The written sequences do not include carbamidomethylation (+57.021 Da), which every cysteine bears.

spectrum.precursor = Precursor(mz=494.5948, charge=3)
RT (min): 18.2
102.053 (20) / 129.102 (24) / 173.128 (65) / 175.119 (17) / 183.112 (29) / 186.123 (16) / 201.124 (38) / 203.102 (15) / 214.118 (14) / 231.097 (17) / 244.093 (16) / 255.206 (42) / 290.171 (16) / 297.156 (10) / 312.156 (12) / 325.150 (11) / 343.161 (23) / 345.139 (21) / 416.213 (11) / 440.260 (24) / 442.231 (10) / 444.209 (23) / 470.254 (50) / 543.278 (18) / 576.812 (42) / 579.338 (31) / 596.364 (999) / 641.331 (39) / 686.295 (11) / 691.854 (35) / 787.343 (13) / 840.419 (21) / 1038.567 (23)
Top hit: VTENVVEDPPRAR
Assignment confidence: confident
Alternatives: none in contention
Modified residues: none
Monoisotopic mass: 1480.7634 Da
Precursor mass error: -0.6 ppm
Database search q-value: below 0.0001
Neutral mass: 1480.763 Da
Labelled peaks: 175.119 is y1, 596.364 is y5, 470.254 is y8 2+, 1038.567 is y9, 576.812 is y10 2+, 641.331 is y11 2+, 691.854 is y12 2+, 201.124 is b2, 444.209 is b4, 543.278 is b5, 579.338 is y5-NH3, 290.171 is y5-NH3 2+, 183.112 is b2-H2O, 312.156 is b3-H2O, 173.128 is a2, 416.213 is a4, 186.123 is int NV-CO, 203.102 is int TE-CO, 214.118 is int NV, 231.097 is int TE, 244.093 is int EN, 325.150 is int ENV-H2O, 343.161 is int ENV, 345.139 is int TEN, 442.231 is int ENVV, 102.053 is imm(E)

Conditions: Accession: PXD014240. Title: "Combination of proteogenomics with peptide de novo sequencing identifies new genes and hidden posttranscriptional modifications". The sample under study is from Sordaria macrospora. The sample: strain: R19027 (wild type); genotype: wild type; genome: PRJNA391581; material: mycelium; time: 7 days; medium: BMM liquid medium; method: trypsin digestion, pH 8. Protease used: trypsin.